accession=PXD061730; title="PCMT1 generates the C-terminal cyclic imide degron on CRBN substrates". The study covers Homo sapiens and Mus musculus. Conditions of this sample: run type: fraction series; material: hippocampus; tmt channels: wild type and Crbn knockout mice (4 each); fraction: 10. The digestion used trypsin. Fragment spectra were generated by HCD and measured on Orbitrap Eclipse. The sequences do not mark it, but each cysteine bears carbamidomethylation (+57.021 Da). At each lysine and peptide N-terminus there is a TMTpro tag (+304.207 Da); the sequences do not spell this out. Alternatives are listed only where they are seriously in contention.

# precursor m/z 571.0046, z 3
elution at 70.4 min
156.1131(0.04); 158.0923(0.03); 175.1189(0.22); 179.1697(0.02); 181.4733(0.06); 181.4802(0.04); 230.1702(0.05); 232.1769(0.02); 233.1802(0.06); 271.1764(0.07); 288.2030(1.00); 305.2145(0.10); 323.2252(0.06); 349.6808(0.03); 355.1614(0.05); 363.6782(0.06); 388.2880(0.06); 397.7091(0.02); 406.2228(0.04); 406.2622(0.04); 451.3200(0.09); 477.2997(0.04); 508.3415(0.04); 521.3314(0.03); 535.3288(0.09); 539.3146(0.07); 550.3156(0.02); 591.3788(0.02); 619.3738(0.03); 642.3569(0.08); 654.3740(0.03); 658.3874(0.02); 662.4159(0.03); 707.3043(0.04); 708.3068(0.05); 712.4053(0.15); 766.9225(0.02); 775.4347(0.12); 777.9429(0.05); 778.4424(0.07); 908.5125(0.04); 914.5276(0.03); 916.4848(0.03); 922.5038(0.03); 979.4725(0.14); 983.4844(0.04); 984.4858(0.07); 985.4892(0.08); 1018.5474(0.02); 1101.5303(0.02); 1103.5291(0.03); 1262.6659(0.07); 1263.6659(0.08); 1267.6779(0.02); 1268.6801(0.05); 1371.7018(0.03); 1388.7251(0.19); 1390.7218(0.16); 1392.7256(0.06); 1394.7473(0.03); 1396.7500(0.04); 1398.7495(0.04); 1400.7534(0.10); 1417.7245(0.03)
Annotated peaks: [(175.1189, "y1 +R"), (288.2030, "y2 +I"), (642.3569, "y6"), (406.2622, "b1 +T"), (550.3156, "b3 +SG"), (535.3288, "b5++ +SK"), (619.3738, "b7++ +PA"), (712.4053, "b9++ +AD"), (158.0923, "y1-NH3"), (271.1764, "y2-NH3"), (355.1614, "PAAD internal"), (305.2145, "intact tag")]
Best match: TSGSKPAADIR
Reliability: 0.99
Elemental formula: C61[13C]14H129N17[15N]4O23 | Theoretical neutral mass: 1709.9921 Da | Matched intensity: 41% | Cleavages seen: 6 of 10